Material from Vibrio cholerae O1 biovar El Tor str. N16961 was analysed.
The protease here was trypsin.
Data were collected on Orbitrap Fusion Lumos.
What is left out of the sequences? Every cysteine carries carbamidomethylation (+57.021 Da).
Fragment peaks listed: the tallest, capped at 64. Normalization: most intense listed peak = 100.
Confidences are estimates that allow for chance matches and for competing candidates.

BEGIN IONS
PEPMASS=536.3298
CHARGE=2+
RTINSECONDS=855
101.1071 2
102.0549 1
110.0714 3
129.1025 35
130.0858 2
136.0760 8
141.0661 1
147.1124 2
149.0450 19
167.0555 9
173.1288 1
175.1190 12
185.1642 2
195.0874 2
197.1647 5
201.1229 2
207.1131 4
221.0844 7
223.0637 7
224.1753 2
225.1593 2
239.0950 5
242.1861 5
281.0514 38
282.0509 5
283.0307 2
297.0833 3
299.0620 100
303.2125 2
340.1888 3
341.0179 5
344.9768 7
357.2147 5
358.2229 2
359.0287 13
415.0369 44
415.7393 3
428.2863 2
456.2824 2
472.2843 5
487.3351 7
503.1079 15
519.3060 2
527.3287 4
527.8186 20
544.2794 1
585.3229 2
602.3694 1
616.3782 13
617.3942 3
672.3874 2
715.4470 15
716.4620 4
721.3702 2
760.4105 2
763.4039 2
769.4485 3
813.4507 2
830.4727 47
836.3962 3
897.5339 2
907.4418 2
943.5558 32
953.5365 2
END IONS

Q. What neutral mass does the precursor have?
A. It comes to 1070.645 Da, via (m/z − 1.00728) × 2.

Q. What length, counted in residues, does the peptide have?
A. It contains 9 residues.

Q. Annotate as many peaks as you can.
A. 830.4727 [y7], 943.5558 [y8], 527.8186 [prec-NH3++], 715.4470 [y6], 616.3782 [y5], 175.1190 [y1], 487.3351 [y4], 472.2843 [y8++], 357.2147 [b3], 242.1861 [b2], 527.3287 [prec-H2O++], 769.4485 [b7], 415.7393 [y7++], 340.1888 [b3-NH3], 428.2863 [a4], 225.1593 [b2-NH3], 224.1753 [b2-H2O], 813.4507 [y7-NH3], 101.1071 [a1], 897.5339 [b8], 585.3229 [b5], 358.2229 [y6++], 303.2125 [y2], 456.2824 [b4], 102.0549 [Imm-E]

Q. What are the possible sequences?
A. KLDVEALKR [99%]

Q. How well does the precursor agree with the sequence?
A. Error in ppm: +0.2 (calculated m/z 536.3297).